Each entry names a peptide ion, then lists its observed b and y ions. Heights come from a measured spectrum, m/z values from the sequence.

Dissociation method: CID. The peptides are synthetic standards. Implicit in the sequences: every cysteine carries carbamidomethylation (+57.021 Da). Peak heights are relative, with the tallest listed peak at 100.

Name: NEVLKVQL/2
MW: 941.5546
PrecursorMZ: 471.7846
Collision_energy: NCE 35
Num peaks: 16
244.093 55 b2
260.160 8 y2
342.208 3 b6^2+
343.161 63 b3
350.242 2 y6^2+
359.229 15 y3
406.237 39 b7^2+
414.763 7 y7^2+
456.245 19 b4
487.324 24 y4
584.340 4 b5
600.408 84 y5
683.409 10 b6
699.476 100 y6
811.467 22 b7
828.519 2 y7

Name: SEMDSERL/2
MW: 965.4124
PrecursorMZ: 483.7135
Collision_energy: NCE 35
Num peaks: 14
217.082 54 b2
288.203 4 y2
348.122 8 b3
375.676 15 y6^2+
417.246 10 y3
418.166 13 b7^2+
440.197 2 y7^2+
463.149 8 b4
504.278 16 y4
550.181 4 b5
619.305 44 y5
679.224 1 b6
750.345 100 y6
835.325 7 b7

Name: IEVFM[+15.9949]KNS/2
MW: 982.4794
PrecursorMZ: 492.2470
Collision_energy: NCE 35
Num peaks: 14
220.093 4 y2
243.134 75 b2
342.202 21 b3
348.188 6 y3
371.184 8 y6^2+
382.704 4 b6^2+
435.705 8 y7^2+
439.726 49 b7^2+
636.306 11 b5
642.292 40 y5
741.360 100 y6
764.401 23 b6
870.403 6 y7
878.444 6 b7

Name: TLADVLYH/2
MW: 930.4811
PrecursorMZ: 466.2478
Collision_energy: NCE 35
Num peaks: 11
215.139 34 b2
286.176 5 b3
319.140 4 y2
401.203 4 b4
415.724 2 y7^2+
432.224 7 y3
500.271 3 b5
531.293 5 y4
613.356 2 b6
646.320 13 y5
717.357 100 y6

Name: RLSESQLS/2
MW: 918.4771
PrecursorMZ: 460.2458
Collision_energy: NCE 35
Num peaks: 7
219.134 5 y2
351.182 3 b6^2+
407.725 100 b7^2+
434.225 2 y4
486.267 1 b4
701.358 21 b6
814.442 9 b7

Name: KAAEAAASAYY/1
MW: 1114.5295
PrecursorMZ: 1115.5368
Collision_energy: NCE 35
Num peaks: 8
471.256 3 b5
542.293 8 b6
613.330 17 b7
700.362 15 b8
771.400 52 b9
845.368 1 y8
916.405 17 y9
934.463 100 b10

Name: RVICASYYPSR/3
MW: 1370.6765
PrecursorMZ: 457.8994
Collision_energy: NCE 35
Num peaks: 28
175.119 3 y1
180.106 6 y3^2+
261.637 18 y4^2+
262.151 7 y2
265.149 3 b4^2+
300.668 9 b5^2+
343.169 24 y5^2+
344.184 42 b6^2+
359.204 100 y3
369.261 6 b3
386.685 20 y6^2+
422.203 6 y7^2+
425.716 11 b7^2+
502.219 2 y8^2+
507.247 68 b8^2+
522.267 83 y4
529.292 8 b4
555.774 17 b9^2+
558.761 3 y9^2+
599.290 2 b10^2+
600.329 19 b5
608.295 1 y10^2+
685.330 39 y5
687.361 22 b6
772.362 7 y6
843.400 1 y7
850.424 25 b7
1013.487 3 b8

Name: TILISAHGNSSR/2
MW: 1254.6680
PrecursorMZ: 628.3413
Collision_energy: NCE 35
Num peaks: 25
215.139 16 b2
262.151 2 y2
328.223 28 b3
329.157 8 y6^2+
349.183 3 y3
397.232 3 b8^2+
408.191 15 y8^2+
441.307 5 b4
463.226 5 y4
464.733 28 y9^2+
497.769 1 b10^2+
520.247 35 y5
521.275 100 y10^2+
528.339 3 b5
577.817 3 y11^2+
599.376 4 b6
657.306 49 y6
728.343 27 y7
736.435 14 b7
793.457 4 b8
815.375 87 y8
907.500 3 b9
928.460 28 y9
1041.544 19 y10
1081.564 2 b11

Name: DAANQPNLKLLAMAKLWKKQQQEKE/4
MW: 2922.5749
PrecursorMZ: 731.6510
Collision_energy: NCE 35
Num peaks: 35
258.108 2 b3
372.151 1 b4
459.238 1 y7^2+
500.210 3 b5
582.650 1 y14^3+
616.325 2 y9^2+
620.345 1 y15^3+
625.349 2 b12^2+
658.040 1 y16^3+
661.315 2 y5
672.867 5 y10^2+
690.869 3 b13^2+
700.738 2 y17^3+
712.410 5 b19^3+
755.096 1 b20^3+
772.433 4 y12^2+
776.447 1 y19^3+
789.374 2 y6
797.782 1 b21^3+
808.798 100 y20^3+
837.953 9 y13^2+
840.469 7 b22^3+
846.977 36 b16^2+
851.484 4 y21^3+
873.472 19 y14^2+
889.499 40 y22^3+
917.469 2 y7
926.181 5 b24^3+
930.014 7 y15^2+
952.485 2 b9
986.556 7 y16^2+
1050.604 1 y17^2+
1065.569 1 b10
1212.693 5 y20^2+
1231.643 1 y9

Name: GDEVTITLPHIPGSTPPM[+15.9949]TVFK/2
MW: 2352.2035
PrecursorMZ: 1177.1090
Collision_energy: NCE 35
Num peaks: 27
502.214 1 b5
615.298 2 b6
716.346 3 b7
762.898 3 y14^2+
829.430 7 b8
835.438 18 y7
869.963 3 y16^2+
926.483 3 b9
930.464 2 b18^2+
936.486 4 y8
977.029 4 y18^2+
1023.518 2 y9
1026.564 2 y19^2+
1030.522 3 b20^2+
1063.542 17 b10
1080.539 2 y10
1091.085 11 y20^2+
1104.056 2 b21^2+
1148.598 15 y21^2+
1290.676 6 y12
1417.732 2 b14
1427.735 4 y13
1518.780 14 b15
1524.788 100 y14
1637.872 5 y15
1738.920 9 y16
1859.921 1 b18

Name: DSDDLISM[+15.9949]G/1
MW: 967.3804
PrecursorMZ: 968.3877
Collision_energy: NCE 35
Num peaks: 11
310.107 4 y3
318.093 3 b3
423.191 13 y4
433.120 4 b4
536.275 5 y5
546.204 25 b5
651.302 5 y6
659.288 100 b6
746.320 24 b7
766.329 3 y7
893.356 73 b8

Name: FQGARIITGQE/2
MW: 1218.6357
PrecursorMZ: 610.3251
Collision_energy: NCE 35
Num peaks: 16
276.119 23 y2
333.140 14 y3
404.193 2 b4
434.188 41 y4
444.259 2 b8^2+
472.762 5 y9^2+
536.791 55 y10^2+
547.272 10 y5
560.294 8 b5
660.356 5 y6
673.378 13 b6
786.462 100 b7
816.457 7 y7
887.495 48 y8
944.516 70 y9
1072.575 10 y10